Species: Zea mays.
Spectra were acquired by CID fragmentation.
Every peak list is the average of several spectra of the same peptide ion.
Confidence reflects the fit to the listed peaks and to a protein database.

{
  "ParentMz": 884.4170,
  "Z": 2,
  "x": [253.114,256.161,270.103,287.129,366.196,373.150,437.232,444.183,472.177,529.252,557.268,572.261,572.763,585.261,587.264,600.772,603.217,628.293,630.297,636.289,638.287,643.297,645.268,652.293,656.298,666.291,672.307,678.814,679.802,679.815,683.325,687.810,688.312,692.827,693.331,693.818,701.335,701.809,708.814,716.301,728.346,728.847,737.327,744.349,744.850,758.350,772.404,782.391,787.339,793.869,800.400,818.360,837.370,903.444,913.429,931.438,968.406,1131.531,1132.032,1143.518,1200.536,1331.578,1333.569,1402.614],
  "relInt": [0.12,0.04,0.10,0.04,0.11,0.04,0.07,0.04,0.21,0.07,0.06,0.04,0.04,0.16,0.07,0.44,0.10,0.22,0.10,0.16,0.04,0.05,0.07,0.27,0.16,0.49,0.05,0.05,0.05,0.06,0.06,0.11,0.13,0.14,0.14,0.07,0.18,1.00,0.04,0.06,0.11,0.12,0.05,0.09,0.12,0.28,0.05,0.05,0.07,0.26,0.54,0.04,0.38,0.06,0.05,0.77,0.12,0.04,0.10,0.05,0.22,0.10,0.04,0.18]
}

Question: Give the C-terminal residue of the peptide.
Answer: It is tyrosine (Y).

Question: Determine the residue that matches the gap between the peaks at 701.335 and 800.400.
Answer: The residue matching the gap of 99.065 is valine (V), residue mass 99.068.

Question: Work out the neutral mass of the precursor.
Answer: The value is 1766.819 Da, the product of (m/z − 1.00728) and 2.

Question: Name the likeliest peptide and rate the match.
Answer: LMFHTAVMPDGMALAY 99%

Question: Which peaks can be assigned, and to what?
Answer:
253.114 → y2
256.161 → int(ALA)
270.103 → int(PDG)
366.196 → y3
437.232 → y4
472.177 → int(PDGMA)
529.252 → b4
572.261 → b10^2
572.763 → b10^2 M+1
585.261 → int(PDGMAL)
600.772 → b11^2
630.297 → b5
666.291 → b12^2
679.802 → y13-18^2
683.325 → b6-18
701.335 → b6
701.809 → b13^2
758.350 → b14^2
772.404 → a7
782.391 → b7-18
793.869 → b15^2
800.400 → b7
837.370 → y8
903.444 → a8
913.429 → b8-18
931.438 → b8
968.406 → y9
1143.518 → b10
1200.536 → b11
1331.578 → b12
1402.614 → b13